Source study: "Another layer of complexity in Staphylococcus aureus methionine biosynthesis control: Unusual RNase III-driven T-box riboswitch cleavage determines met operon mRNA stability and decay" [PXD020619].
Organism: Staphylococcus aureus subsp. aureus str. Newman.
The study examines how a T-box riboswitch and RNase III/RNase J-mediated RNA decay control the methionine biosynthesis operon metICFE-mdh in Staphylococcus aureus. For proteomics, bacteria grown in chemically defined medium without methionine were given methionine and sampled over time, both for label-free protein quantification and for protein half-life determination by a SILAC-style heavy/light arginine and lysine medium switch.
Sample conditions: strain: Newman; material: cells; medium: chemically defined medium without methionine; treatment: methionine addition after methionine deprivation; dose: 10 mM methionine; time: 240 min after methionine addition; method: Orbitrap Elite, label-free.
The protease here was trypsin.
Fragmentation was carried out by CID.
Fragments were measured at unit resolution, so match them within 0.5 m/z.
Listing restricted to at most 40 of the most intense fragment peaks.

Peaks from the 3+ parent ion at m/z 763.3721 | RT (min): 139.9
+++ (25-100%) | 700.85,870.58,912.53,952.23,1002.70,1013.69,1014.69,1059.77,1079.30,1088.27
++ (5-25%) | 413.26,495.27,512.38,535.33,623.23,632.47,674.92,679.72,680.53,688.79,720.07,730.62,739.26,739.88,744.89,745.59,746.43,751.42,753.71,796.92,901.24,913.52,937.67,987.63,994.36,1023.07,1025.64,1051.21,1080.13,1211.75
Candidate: IGNTYFDEHWLFYDLINK (prob. 99%)
Modifications: none
Calculated mass: 2287.0950 Da
Bond coverage: 12 of 17
Protein's organism: Staphylococcus aureus
Neutral mass: 2287.094 Da
Residues whose order the peaks leave open: F12-D14, L15-K18
Peak labels: 623.23 is b10-H2O^2; 632.47 is b10^2; 674.92 is y10^2; 688.79 is b11^2; 739.26 is y11^2; 796.92 is y12^2; 870.58 is y13^2; 901.24 is b14^2; 912.53 is y7; 913.52 is y7+i; 952.23 is y14^2; 1002.70 is y15^2; 1025.64 is y8; 1059.77 is y16^2; 1088.27 is y17^2; 1211.75 is y9